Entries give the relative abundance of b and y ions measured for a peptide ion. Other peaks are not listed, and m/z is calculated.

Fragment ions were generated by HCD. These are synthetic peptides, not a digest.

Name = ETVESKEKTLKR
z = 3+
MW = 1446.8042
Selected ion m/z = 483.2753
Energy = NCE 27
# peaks
mz:175.1190 int:0.09 = y1+
mz:231.0975 int:0.09 = b2+
mz:259.1765 int:0.09 = y4++
mz:303.2139 int:0.05 = y2+
mz:323.2239 int:0.10 = y5++
mz:387.7452 int:0.03 = y6++
mz:416.2980 int:0.09 = y3+
mz:451.7927 int:0.10 = y7++
mz:495.3087 int:0.74 = y8++
mz:517.3456 int:0.20 = y4+
mz:559.8300 int:0.81 = y9++
mz:609.3643 int:1.00 = y10++
mz:637.3535 int:0.02 = b11++
mz:645.4406 int:0.05 = y5+
mz:659.8881 int:0.21 = y11++
mz:774.4832 int:0.05 = y6+
mz:803.3781 int:0.01 = b7+

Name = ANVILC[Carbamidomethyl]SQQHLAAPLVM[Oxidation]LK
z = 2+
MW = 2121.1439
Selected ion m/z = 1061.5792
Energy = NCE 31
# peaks
mz:147.1128 int:0.11 = y1+
mz:186.0873 int:0.51 = b2+
mz:260.1969 int:0.15 = y2+
mz:285.1557 int:1.00 = b3+
mz:398.2398 int:0.42 = b4+
mz:407.2323 int:0.35 = y3+
mz:506.3007 int:0.11 = y4+
mz:511.3239 int:0.15 = b5+
mz:668.3455 int:0.06 = b12++
mz:671.3545 int:0.08 = b6+
mz:703.8641 int:0.05 = b13++
mz:716.4375 int:0.50 = y6+
mz:752.3904 int:0.02 = b14++
mz:758.3865 int:0.03 = b7+
mz:787.4746 int:0.21 = y7+
mz:806.4209 int:0.06 = y14++
mz:808.9325 int:0.04 = b15++
mz:858.5117 int:0.17 = y8+
mz:862.9630 int:0.08 = y15++
mz:886.4451 int:0.03 = b8+
mz:919.5050 int:0.05 = y16++
mz:971.5958 int:0.09 = y9+
mz:1014.5037 int:0.06 = b9+
mz:1108.6547 int:0.11 = y10+
mz:1151.5626 int:0.15 = b10+
mz:1264.6467 int:0.18 = b11+
mz:1335.6838 int:0.29 = b12+
mz:1364.7719 int:0.03 = y12+
mz:1406.7209 int:0.37 = b13+
mz:1451.8040 int:0.08 = y13+
mz:1611.8346 int:0.09 = y14+
mz:1715.9261 int:0.04 = b16+
mz:1724.9186 int:0.08 = y15+

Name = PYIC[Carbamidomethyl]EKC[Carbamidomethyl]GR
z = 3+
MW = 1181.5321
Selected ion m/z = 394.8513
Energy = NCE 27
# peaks
mz:175.1190 int:0.03 = y1+
mz:196.5892 int:0.02 = y3++
mz:232.1404 int:0.08 = y2+
mz:260.6367 int:0.04 = y4++
mz:261.1234 int:0.15 = b2+
mz:374.2074 int:0.05 = b3+
mz:392.1711 int:0.40 = y3+
mz:405.1733 int:0.70 = y6++
mz:461.7153 int:0.80 = y7++
mz:520.2661 int:0.19 = y4+
mz:534.2381 int:0.07 = b4+
mz:543.2469 int:1.00 = y8++
mz:649.3086 int:0.23 = y5+
mz:663.2807 int:0.01 = b5+
mz:809.3393 int:0.51 = y6+
mz:922.4233 int:0.03 = y7+